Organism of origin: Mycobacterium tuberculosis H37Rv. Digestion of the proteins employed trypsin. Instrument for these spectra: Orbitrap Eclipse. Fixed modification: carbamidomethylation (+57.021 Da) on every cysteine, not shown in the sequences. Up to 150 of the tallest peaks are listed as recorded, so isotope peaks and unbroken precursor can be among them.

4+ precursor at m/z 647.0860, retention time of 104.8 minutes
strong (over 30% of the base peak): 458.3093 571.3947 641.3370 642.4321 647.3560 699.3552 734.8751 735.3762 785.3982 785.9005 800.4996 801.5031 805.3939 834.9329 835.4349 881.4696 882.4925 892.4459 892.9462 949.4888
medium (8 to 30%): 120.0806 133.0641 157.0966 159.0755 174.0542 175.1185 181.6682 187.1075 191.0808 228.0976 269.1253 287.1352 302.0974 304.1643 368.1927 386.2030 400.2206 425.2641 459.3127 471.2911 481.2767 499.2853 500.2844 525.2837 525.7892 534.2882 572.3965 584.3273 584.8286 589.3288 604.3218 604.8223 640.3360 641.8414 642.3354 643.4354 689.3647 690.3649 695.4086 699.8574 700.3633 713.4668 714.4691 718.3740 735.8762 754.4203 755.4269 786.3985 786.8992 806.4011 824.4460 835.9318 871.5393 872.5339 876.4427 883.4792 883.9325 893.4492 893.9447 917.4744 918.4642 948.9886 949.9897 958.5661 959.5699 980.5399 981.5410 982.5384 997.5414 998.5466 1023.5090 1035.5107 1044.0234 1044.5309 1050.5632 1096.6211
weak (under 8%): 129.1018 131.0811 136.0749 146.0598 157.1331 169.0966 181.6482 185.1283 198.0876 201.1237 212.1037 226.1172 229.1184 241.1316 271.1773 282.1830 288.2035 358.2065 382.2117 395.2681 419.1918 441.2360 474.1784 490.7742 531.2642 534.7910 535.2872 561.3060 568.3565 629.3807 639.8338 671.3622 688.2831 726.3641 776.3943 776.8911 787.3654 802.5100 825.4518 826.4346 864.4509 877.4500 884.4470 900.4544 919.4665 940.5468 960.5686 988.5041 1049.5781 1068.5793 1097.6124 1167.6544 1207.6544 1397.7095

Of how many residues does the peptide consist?
24 residues.

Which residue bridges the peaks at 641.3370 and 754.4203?
The match is leucine or isoleucine (L/I): gap 113.0833, residue mass 113.0841.

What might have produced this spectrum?
VGGTALW(+3.99)LDVTADDAVDKISEHLR, fairly high, 90%

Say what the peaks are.
129.10 a2; 157.10 b2; 175.12 y1; 271.18 y2-NH3; 287.14 int GGTA; 288.20 y2; 302.10 int ADD; 358.21 a5; 368.19 b5-H2O; 386.20 b5; 419.19 int W(+3.99)LD; 425.26 y3; 471.29 a6; 481.28 b6-H2O; 499.29 b6; 500.28 b6 iso1; 584.33 y10(2+); 584.83 y10(2+) iso1; 641.34 y5; 642.34 y5 iso1; 689.36 b7; 690.36 b7 iso1; 699.36 y12(2+); 699.86 y12(2+) iso1; 700.36 y12(2+) iso2; 726.36 y13-NH3(2+); 734.88 y13(2+); 735.38 y13(2+) iso1; 735.88 y13(2+) iso2; 754.42 y6; 755.43 y6 iso1; 776.39 y14-H2O(2+); 776.89 y14-H2O(2+) iso1; 785.40 y14(2+); 785.90 y14(2+) iso1; 786.40 y14(2+) iso2; 786.90 y14(2+) iso3; 834.93 y15(2+); 835.43 y15(2+) iso1; 835.93 y15(2+) iso2; 883.93 y16-NH3(2+); 892.45 y16(2+); 892.95 y16(2+) iso1; 893.45 y16(2+) iso2; 893.94 y16(2+) iso3; 917.47 b9; 948.99 y17(2+); 949.49 y17(2+) iso1; 949.99 y17(2+) iso2; 997.54 y8; 998.55 y8 iso1; 1035.51 y18-NH3(2+); 1044.02 y18(2+); 1044.53 y18(2+) iso1; 1096.62 y9; 1167.65 y10; 1397.71 y12